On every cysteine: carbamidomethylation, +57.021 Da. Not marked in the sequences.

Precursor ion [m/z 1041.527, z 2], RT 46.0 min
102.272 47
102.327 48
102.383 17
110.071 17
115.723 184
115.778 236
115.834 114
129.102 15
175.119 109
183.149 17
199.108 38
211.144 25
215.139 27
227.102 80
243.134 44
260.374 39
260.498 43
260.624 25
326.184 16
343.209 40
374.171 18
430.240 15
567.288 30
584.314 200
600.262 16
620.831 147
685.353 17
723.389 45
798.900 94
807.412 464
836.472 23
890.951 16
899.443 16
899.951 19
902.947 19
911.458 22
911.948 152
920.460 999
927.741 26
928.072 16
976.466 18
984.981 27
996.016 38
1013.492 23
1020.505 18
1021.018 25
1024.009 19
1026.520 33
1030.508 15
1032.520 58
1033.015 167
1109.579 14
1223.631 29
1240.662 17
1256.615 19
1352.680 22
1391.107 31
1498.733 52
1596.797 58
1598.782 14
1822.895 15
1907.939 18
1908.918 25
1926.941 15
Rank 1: IEPEPFENCLLRPGSPAR
Confidence: near certain
Modified residues: only the fixed ones
Molecular formula: C91H144N26O28S
Bond coverage: 9 of 17
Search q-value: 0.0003
Observed mass: 2081.039 Da
Stretches of unproven order: P3-E4, P5-F6, N8-R12, P13-G14, P16-A17
Interpreted peaks: 175.119 = y1 +R; 343.209 = y3 +PA; 430.240 = y4 +S; 584.314 = y6 +PG; 1240.662 = y11; 620.831 = y11^2; 685.353 = y12^2 +E; 807.412 = y14^2 +PF; 920.460 = y16^2 +PE; 984.981 = y17^2 +E; 243.134 = b2 +IE; 1498.733 = b12; 1907.939 = b17; 326.184 = y3-NH3; 567.288 = y6-NH3; 723.389 = y7-NH3; 836.472 = y8-NH3; 1109.579 = y10-NH3; 1223.631 = y11-NH3; 1352.680 = y12-NH3; 1596.797 = y14-NH3; 798.900 = y14-NH3^2; 1822.895 = y16-NH3; 911.458 = y16-H2O^2; 911.948 = y16-NH3^2; 976.466 = y17-NH3^2; 215.139 = a2; 1032.520 = precursor-H2O^2; 1033.015 = precursor-NH3^2; 199.108 = internal EP-CO; 227.102 = internal EP; 374.171 = internal EPF; 600.262 = internal PEPFE

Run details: Sampled organism(s): Homo sapiens. Experimental condition: material: right atrium biopsy; clinical group: mitral valve regurgitation; fraction: 4. The protease used was trypsin. How were the spectra acquired? On Q Exactive, using HCD.